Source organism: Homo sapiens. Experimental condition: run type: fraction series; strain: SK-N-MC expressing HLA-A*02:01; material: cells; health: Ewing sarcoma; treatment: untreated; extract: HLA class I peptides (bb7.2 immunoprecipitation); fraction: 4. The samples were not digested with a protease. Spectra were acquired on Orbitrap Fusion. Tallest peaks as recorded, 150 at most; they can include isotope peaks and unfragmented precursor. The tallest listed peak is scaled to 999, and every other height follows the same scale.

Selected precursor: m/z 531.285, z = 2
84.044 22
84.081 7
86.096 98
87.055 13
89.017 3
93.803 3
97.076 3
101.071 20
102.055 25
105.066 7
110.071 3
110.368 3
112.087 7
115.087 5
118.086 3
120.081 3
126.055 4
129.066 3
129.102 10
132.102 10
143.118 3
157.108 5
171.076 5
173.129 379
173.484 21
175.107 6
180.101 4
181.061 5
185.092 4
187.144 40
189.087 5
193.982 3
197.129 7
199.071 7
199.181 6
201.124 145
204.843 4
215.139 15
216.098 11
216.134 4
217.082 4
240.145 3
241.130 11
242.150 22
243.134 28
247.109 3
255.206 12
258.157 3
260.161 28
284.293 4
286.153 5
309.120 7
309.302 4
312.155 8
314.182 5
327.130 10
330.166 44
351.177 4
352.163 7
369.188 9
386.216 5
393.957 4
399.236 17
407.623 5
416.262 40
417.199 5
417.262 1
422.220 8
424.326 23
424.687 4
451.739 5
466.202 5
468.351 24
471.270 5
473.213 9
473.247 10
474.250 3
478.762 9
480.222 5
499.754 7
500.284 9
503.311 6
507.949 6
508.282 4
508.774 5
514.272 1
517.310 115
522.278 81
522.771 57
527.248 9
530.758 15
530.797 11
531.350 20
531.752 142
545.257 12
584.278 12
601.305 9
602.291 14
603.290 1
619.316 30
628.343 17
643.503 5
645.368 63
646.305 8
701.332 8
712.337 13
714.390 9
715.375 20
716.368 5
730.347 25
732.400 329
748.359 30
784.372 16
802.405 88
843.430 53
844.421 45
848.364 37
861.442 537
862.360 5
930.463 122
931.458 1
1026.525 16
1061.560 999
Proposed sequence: SLESQTRQL
Confidence: almost certain, 99%
Modified residues: none
Monoisotopic mass: 1060.5513 Da
Share of listed intensity explained: 81%
Backbone bonds with an ion: 7 of 8
Ion assignments: 132.102 is y1 | 260.161 is y2 | 416.262 is y3 | 517.310 is y4 | 645.368 is y5 | 732.400 is y6 | 861.442 is y7 | 201.124 is b2 | 330.166 is b3 | 417.199 is b4 | 545.257 is b5 | 646.305 is b6 | 802.405 is b7 | 930.463 is b8 | 242.150 is y2-H2O | 243.134 is y2-NH3 | 399.236 is y3-NH3 | 500.284 is y4-NH3 | 628.343 is y5-NH3 | 314.182 is y5-H2O(2+) | 714.390 is y6-H2O | 715.375 is y6-NH3 | 843.430 is y7-H2O | 844.421 is y7-NH3 | 422.220 is y7-H2O(2+) | 478.762 is y8-H2O(2+) | 312.155 is b3-H2O | 527.248 is b5-H2O | 173.129 is a2 | 522.278 is precursor-H2O(2+) | 522.771 is precursor-NH3(2+) | 1061.560 is precursor | 189.087 is int ES-CO | 199.071 is int ES-H2O | 216.098 is int SQ | 217.082 is int ES | 240.145 is int TR-H2O | 258.157 is int TR | 386.216 is int QTR | 473.247 is int SQTR | 514.272 is int QTRQ | 84.044 is immonium E-H2O | 86.096 is immonium L/I | 101.071 is immonium Q | 102.055 is immonium E | 112.087 is immonium R-NH3 | 417.262 is y3 iso1 | 474.250 is int SQTR iso1